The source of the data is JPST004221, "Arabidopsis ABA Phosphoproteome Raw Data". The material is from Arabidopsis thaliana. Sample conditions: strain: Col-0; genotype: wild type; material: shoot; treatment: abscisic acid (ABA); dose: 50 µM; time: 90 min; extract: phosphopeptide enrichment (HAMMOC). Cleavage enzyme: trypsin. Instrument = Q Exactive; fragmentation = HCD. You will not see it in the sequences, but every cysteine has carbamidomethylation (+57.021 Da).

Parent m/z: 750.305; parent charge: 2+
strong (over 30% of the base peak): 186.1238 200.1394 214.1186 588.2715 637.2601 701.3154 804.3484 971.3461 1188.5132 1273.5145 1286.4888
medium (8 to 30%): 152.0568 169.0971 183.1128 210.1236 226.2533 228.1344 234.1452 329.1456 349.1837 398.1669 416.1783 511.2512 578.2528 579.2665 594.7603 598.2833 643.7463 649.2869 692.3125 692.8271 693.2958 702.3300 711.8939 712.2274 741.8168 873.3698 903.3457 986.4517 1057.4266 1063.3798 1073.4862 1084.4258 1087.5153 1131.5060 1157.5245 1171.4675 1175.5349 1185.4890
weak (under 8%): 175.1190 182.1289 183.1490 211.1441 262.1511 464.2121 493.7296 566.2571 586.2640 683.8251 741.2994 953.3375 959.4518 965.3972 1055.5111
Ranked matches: {"NVDSLS[Phospho]PENDSSR": "near certain, 99%"}
Calculated monoisotopic mass: 1498.5937 Da | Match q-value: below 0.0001 | Measured neutral mass: 1498.595 Da
Marked peaks: y1 = 175.1190 | a2 = 186.1238 | b2 = 214.1186 | y2 = 262.1511 | b3 = 329.1456 | y3 = 349.1837 | b4-H2O = 398.1669 | b4 = 416.1783 | y4 = 464.2121 | y9-H3PO4 2+ = 493.7296 | b5-H2O = 511.2512 | y5 = 578.2528 | y11-H3PO4 2+ = 594.7603 | b6-H3PO4 = 598.2833 | y11 2+ = 643.7463 | parent-H3PO4 2+ = 701.3154 | parent-H2O 2+ = 741.2994 | y7 = 804.3484 | y8-H3PO4 = 873.3698 | y8-H2O = 953.3375 | y8 = 971.3461 | y9-H3PO4 = 986.4517 | y10-H3PO4 = 1073.4862 | y9 = 1084.4258 | y10 = 1171.4675 | y11-H3PO4 = 1188.5132 | y11 = 1286.4888